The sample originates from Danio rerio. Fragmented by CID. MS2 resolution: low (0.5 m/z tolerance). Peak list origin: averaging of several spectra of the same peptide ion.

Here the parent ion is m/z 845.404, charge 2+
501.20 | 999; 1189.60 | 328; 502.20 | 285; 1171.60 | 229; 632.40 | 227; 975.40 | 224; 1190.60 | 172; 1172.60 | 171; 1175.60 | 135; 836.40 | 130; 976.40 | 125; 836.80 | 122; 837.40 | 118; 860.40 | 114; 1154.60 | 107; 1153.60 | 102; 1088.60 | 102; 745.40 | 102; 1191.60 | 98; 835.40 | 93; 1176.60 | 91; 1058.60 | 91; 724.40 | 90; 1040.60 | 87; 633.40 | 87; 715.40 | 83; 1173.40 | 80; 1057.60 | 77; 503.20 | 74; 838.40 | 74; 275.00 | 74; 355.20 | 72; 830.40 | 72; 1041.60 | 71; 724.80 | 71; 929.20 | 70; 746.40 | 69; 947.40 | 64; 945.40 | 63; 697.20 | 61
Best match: LESGQSIDDLMPEQK (confidence 99%)
Monoisotopic mass: 1688.7927 Da
Backbone bonds with an ion: 9 of 14
Peak identities: 275.00 y2; 501.20 y4; 502.20 y4 isotope; 632.40 y5; 633.40 y5 isotope; 697.20 b7-H2O; 715.40 b7; 724.40 y13++; 745.40 y6; 830.40 b8; 836.40 prec-H2O++; 860.40 y7; 945.40 b9; 975.40 y8; 976.40 y8 isotope; 1040.60 b10-H2O; 1058.60 b10; 1088.60 y9; 1171.60 b11-H2O; 1175.60 y10; 1176.60 y10 isotope; 1189.60 b11; 1190.60 b11 isotope